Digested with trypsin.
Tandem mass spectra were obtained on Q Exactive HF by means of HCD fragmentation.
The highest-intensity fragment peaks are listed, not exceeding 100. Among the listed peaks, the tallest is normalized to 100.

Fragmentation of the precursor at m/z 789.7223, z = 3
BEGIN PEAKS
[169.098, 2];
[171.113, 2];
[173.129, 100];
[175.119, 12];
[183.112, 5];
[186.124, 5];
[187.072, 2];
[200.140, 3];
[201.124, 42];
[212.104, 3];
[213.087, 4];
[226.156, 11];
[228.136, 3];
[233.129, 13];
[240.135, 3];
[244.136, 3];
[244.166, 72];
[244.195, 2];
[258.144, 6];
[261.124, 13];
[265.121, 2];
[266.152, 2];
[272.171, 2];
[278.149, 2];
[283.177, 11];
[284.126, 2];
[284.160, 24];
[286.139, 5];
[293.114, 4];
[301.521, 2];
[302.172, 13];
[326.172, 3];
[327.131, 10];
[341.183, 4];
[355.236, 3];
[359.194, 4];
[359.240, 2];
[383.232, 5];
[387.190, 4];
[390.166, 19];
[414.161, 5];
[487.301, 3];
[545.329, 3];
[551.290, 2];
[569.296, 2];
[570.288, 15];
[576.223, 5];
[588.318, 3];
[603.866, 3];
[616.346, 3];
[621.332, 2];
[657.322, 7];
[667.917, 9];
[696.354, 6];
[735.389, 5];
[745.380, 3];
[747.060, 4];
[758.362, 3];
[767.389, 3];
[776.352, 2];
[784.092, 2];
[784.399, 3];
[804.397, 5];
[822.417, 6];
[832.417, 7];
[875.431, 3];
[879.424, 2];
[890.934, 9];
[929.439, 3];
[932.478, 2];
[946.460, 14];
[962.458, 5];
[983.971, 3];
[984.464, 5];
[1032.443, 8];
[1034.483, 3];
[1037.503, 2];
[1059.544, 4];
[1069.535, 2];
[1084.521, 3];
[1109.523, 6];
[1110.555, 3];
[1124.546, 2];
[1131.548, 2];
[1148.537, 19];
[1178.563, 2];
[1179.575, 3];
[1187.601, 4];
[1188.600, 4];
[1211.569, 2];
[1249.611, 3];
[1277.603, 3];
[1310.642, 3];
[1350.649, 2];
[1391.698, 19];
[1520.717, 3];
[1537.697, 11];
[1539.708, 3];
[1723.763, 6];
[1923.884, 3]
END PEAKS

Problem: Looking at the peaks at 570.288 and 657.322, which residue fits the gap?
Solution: With a residue mass of 87.032, serine (S) matches the gap of 87.034.

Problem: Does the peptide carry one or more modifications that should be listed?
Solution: No reportable modification.

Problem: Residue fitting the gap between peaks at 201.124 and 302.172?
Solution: Gap 101.048: threonine (T), residue mass 101.048.

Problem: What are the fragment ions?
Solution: a2 at 173.129; b2-H2O at 183.112; int GK at 186.124; int GE at 187.072; b2 at 201.124; int PN at 212.104; int DP at 213.087; y2-H2O at 226.156; int PY-CO at 233.129; int TVG-H2O at 240.135; y2 at 244.166; int TVG at 258.144; int PY at 261.124; int YE-CO at 265.121; int PGK at 283.177; int GEP at 284.126; b3-H2O at 284.160; int VGE at 286.139; int YE at 293.114; b3 at 302.172; int PND at 327.131; y3-H2O at 341.183; y3 at 359.194; b4-H2O at 383.232; int TVGE at 387.190; int EPY at 390.166; int SPND at 414.161; b6-H2O at 569.296; y5 at 570.288; int PGKFSA at 588.318; y6 at 657.322; y13++ at 696.354; y7 at 804.397; y8 at 875.431; y16++ at 890.934; y17-H2O++ at 946.460; y9 at 962.458; y18++ at 983.971; y10 at 1109.523; y21-H2O++ at 1124.546; y12-NH3 at 1277.603; y13 at 1391.698

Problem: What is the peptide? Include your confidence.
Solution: TVTVGEPYEPGKFSAFSPNDPK, probability 0.99

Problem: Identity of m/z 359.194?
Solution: The signal at m/z 359.194 corresponds to y3, namely the last 3 residues (DPK), charge 1+.

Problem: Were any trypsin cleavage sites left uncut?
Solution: Yes, 1: after K12.